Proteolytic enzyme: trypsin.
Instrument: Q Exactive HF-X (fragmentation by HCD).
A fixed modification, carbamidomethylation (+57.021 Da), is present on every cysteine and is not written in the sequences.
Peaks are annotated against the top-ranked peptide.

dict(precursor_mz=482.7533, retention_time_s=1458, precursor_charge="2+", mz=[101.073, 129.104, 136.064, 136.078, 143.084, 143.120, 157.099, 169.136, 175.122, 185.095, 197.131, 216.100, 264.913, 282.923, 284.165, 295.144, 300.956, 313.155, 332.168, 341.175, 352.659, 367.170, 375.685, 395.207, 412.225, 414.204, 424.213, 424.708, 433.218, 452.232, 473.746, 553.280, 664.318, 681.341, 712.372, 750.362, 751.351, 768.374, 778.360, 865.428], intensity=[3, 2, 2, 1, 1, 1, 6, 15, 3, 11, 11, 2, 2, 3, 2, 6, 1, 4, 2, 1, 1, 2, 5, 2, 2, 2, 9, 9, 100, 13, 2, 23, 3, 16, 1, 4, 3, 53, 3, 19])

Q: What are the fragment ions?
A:
ion	m/z
y1	175.122
y3	395.207
y4	452.232
y5	553.280
y6	681.341
y6²⁺	341.175
y7	768.374
y8	865.428
y8²⁺	433.218
b2	197.131
b3	284.165
b4	412.225
y6-NH3	664.318
y6-H2O²⁺	332.168
y7-H2O	750.362
y7-NH3	751.351
y7-H2O²⁺	375.685
y8-H2O²⁺	424.213
y8-NH3²⁺	424.708
a2	169.136
p-H2O²⁺	473.746
internal PS-CO	157.099
internal PS	185.095
internal SQ	216.100
internal PSQ-H2O	295.144
internal PSQ	313.155
internal PSQT	414.204
imm(Q)	101.073
imm(Y)	136.078

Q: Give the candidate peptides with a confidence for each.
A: VPSQTGGYR
Est. probability: 0.99
Could also be: none

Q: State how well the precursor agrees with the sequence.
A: The deviation from the calculated m/z of 482.7460 is +15.2 ppm.

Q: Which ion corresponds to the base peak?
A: For m/z 433.218, the assignment is y8²⁺: the last 8 residues (PSQTGGYR), charge 2+.

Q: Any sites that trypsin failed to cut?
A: Missed cleavages: none.